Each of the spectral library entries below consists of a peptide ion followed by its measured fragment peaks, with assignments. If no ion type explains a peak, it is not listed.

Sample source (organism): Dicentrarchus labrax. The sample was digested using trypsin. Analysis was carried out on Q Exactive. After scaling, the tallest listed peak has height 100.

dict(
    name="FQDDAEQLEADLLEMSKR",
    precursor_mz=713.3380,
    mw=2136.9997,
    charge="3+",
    peaks={173.092: (11, "internal AE-CO"), 175.119: (50, "y1"), 201.087: (30, "internal AE"), 201.123: (25, "internal DL-CO"), 215.139: (11, "internal LE-CO"), 229.118: (10, "internal DL"), 231.061: (16, "internal DD"), 240.098: (16, "internal EQ-H2O"), 242.150: (13, "internal QL"), 243.134: (14, "internal LE"), 244.094: (12, "internal QD"), 258.108: (19, "internal EQ"), 259.107: (40, "b2-NH3"), 276.134: (44, "b2"), 302.098: (29, "internal DDA"), 303.213: (13, "y2"), 316.114: (19, "internal DAE"), 371.193: (11, "internal EQL"), 390.246: (16, "y3"), 391.163: (16, "b3"), 431.140: (22, "internal DDAE"), 506.190: (13, "b4"), 521.287: (62, "y4"), 577.226: (12, "b5"), 650.329: (76, "y5"), 708.365: (13, "y12-NH3 2+"), 763.412: (96, "y6"), 834.328: (25, "b7"), 876.498: (72, "y7"), 991.526: (67, "y8"), 1062.561: (100, "y9"), 1173.592: (16, "y10-H2O"), 1191.601: (75, "y10"), 1192.607: (83, "y10 M+1"), 1304.697: (39, "y11"), 1305.692: (49, "y11 M+1"), 1432.750: (22, "y12")}
)
Posterior probability: 99%

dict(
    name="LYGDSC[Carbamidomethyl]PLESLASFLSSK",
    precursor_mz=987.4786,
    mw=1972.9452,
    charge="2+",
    peaks={136.076: (44, "imm(Y)"), 147.113: (11, "y1"), 173.056: (4, "internal GD"), 173.129: (4, "internal SL-CO"), 183.149: (10, "internal PL-CO"), 201.124: (6, "internal SL"), 211.144: (8, "internal PL"), 234.145: (10, "y2"), 248.070: (9, "internal SC[Carbamidomethyl]"), 249.160: (52, "a2"), 260.087: (7, "internal GDS"), 277.155: (22, "b2"), 321.177: (25, "y3"), 334.176: (9, "b3"), 336.119: (11, "internal YGD"), 340.186: (12, "internal PLE"), 371.174: (5, "internal C[Carbamidomethyl]PL"), 420.118: (5, "internal GDSC[Carbamidomethyl]"), 423.151: (6, "internal YGDS"), 427.219: (8, "internal PLES"), 434.261: (17, "y4"), 449.204: (13, "b4"), 581.329: (12, "y5"), 611.339: (5, "internal PLESLA"), 668.273: (4, "a6"), 668.362: (29, "y6"), 696.265: (6, "b6"), 739.398: (20, "y7"), 852.486: (10, "y8"), 939.515: (37, "y9"), 1050.547: (5, "y10-H2O"), 1068.551: (21, "y10"), 1181.641: (9, "y11"), 1260.680: (8, "y12-H2O"), 1278.694: (100, "y12"), 1438.721: (12, "y13"), 1525.763: (11, "y14"), 1697.807: (6, "y16")}
)
Posterior probability: 99%

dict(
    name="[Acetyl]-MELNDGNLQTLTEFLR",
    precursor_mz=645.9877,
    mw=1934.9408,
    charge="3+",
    peaks={146.063: (85, "a1"), 174.058: (86, "b1"), 175.119: (40, "y1"), 287.099: (41, "internal NDG"), 303.100: (61, "b2"), 339.166: (19, "internal ELN-H2O"), 357.176: (21, "internal ELN"), 435.271: (33, "y3"), 564.313: (28, "y4"), 665.361: (98, "y5"), 778.445: (54, "y6"), 861.480: (12, "y7-H2O"), 879.492: (100, "y7"), 989.541: (21, "y8-H2O"), 990.530: (13, "y8-NH3"), 1007.550: (49, "y8"), 1120.627: (13, "y9")}
)
Posterior probability: 99%

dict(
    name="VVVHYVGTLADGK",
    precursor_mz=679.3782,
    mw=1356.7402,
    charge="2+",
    peaks={110.072: (100, "imm(H)"), 129.102: (59, "y1-H2O"), 147.113: (32, "y1"), 171.149: (46, "a2"), 199.144: (51, "b2"), 204.134: (86, "y2"), 301.130: (50, "internal HY"), 319.161: (40, "y3"), 390.198: (48, "y4"), 435.272: (42, "b4"), 530.773: (73, "y10 2+"), 598.335: (68, "b5"), 760.419: (83, "y8"), 923.479: (68, "y9"), 1060.534: (53, "y10")}
)
Posterior probability: 99%